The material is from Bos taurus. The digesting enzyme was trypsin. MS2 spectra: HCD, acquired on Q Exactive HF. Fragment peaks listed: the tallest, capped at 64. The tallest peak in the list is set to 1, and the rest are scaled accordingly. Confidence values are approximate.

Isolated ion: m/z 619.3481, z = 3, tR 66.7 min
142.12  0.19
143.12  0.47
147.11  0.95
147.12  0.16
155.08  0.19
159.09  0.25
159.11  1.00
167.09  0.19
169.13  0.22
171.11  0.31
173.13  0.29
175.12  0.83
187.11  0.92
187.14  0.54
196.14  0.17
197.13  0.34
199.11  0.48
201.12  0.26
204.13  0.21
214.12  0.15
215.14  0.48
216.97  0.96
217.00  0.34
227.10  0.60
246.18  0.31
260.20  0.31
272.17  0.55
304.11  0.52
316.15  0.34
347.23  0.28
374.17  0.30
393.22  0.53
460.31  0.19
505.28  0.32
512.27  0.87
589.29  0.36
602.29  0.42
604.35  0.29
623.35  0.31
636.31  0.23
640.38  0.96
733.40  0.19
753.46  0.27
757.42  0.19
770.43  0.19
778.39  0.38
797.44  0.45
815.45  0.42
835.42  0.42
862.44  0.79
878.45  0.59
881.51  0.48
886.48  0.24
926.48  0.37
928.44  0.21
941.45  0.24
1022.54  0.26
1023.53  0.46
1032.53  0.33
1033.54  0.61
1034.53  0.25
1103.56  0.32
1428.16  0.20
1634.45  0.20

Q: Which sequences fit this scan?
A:
1. KLAVNNIAGIEEVNMIK (confidence 99%)

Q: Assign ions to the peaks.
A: 640.38 = b6; 147.11 = y1; 862.44 = y7; 881.51 = b9; 1032.53 = y9; 1103.56 = y10; 505.28 = y4; 623.35 = b6-NH3; 260.20 = y2; 604.35 = y5; 753.46 = b7; 733.40 = y6

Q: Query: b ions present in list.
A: b6, b7 and b9.